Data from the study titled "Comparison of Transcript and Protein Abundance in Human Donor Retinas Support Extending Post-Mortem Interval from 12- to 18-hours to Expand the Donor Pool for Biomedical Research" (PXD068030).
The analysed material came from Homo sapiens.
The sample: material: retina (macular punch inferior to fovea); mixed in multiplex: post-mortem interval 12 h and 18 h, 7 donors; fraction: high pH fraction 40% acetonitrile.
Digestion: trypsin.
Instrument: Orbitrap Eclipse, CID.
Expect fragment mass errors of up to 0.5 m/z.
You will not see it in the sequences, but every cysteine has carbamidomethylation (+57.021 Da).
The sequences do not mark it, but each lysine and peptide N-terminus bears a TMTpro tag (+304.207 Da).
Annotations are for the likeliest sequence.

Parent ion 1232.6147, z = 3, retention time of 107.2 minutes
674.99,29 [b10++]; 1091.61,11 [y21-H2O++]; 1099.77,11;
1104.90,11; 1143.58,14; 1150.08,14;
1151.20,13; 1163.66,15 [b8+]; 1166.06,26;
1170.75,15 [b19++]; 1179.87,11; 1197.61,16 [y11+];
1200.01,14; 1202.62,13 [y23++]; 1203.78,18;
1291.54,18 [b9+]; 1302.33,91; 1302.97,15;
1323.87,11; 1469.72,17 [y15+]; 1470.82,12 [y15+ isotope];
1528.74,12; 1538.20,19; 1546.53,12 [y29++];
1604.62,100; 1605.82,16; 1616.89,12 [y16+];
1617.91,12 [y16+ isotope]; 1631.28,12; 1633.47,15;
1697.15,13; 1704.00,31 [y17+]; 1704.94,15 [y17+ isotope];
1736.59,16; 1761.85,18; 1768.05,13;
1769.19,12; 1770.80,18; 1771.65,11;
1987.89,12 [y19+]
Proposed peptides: {"LADQCTGLQGFLVFHSFGGGTGSGFTSLLMER as its M+1 isotope": 0.85, "LADQCTGLQ[Deamidated]GFLVFHSFGGGTGSGFTSLLMER": 0.05}
Modifications: only the fixed ones | Molecular formula: C158[13C]7H253N41[15N]2O49S2 | Calculated monoisotopic mass: 3693.8244 Da | Intensity explained: 31% | Cleavages seen: 10 of 31 | Precursor neutral mass: 3694.822 Da (M+1 peak)